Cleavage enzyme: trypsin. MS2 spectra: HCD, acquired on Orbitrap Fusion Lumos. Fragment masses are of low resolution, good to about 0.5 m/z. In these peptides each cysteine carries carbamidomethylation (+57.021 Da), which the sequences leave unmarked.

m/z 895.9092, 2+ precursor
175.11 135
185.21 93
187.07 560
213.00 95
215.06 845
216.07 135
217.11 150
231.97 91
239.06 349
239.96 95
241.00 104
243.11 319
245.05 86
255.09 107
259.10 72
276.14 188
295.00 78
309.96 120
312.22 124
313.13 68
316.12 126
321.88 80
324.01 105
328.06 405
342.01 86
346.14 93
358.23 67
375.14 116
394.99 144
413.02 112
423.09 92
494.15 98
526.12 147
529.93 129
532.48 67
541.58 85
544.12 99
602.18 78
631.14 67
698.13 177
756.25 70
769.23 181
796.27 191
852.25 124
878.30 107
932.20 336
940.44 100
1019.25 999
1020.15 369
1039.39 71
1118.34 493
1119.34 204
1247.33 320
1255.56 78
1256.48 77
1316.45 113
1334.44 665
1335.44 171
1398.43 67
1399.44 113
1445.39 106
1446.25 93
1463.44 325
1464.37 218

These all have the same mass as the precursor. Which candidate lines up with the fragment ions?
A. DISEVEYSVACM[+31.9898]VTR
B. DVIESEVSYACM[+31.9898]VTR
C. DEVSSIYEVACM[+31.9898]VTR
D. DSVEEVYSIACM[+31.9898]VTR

The answer is B. In terms of matched b and y ions, the counts are 9 for A, 14 for B, 7 for C and 5 for D.

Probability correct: 0.90
Ion assignments: y1 (175.11); a2 (187.07); b2 (215.06); y2-17 (259.10); y2 (276.14); b3-18 (309.96); b3 (328.06); y3 (375.14); b5-18 (526.12); b5 (544.12); y5 (698.13); y6 (769.23); y7 (932.20); y8 (1019.25); y8 M+1 (1020.15); y9 (1118.34); y9 M+1 (1119.34); y10 (1247.33); y11-18 (1316.45); y11 (1334.44); y11 M+1 (1335.44); b12-18 (1398.43); y12-18 (1445.39); y12-18 M+1 (1446.25); y12 (1463.44); y12 M+1 (1464.37)